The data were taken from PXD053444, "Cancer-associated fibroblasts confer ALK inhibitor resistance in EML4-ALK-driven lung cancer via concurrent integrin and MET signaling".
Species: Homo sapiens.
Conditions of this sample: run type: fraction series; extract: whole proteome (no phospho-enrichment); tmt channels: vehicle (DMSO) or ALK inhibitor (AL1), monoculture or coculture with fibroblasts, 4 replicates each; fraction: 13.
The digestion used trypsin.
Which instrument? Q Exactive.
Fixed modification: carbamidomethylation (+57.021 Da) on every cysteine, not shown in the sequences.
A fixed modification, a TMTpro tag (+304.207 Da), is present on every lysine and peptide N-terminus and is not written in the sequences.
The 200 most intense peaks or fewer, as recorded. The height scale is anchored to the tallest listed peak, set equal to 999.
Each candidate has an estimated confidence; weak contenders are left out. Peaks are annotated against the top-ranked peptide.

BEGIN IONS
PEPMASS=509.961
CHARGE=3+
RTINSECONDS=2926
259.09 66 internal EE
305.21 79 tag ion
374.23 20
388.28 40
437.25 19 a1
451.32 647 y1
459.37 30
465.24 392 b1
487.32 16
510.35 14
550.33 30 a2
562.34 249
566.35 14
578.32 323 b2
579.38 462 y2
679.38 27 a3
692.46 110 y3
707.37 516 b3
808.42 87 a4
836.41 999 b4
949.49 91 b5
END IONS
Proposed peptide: CLEELQK
Estimated probability: 99%
Close rivals: -
PTMs: only the fixed ones
Calculated mass: 1526.8624 Da
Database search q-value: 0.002
Organism: Homo sapiens
Residues whose order the peaks leave open: none